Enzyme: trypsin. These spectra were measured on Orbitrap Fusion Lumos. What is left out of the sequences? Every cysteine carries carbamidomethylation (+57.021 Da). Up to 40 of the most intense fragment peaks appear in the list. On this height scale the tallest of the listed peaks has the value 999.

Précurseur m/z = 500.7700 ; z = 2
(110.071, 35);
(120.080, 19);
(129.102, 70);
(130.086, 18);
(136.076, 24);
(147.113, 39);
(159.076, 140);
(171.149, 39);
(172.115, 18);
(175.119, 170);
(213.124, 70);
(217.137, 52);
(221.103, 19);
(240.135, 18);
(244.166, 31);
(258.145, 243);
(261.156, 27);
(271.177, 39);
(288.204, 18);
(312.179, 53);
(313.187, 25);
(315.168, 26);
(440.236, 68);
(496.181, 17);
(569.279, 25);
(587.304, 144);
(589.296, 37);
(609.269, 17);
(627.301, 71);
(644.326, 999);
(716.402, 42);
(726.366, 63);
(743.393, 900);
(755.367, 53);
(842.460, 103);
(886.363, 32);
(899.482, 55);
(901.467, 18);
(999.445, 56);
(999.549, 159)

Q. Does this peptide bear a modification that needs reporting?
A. No, there is none to report.

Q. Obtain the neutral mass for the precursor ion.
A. (m/z − 1.00728) × 2 = 999.525 Da.

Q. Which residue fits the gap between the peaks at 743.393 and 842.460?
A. That is a gap of 99.067, so it matches valine (V) (residue mass 99.068).

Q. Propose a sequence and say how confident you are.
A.
1. TGVVGFQHR - 0.99

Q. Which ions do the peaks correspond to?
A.
110.07	immonium H
120.08	immonium F
159.08	b(2)
175.12	y(1)
240.14	b(3)-H2O
258.15	b(3)
312.18	y(2)
313.19	int GVVG
440.24	y(3)
587.30	y(4)
627.30	y(5)-NH3
644.33	y(5)
726.37	y(6)-NH3
743.39	y(6)
842.46	y(7)
899.48	y(8)

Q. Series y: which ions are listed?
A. y1, y2, y3, y4, y5, y6, y7 and y8.

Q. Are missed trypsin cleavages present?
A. Missed cleavages: none.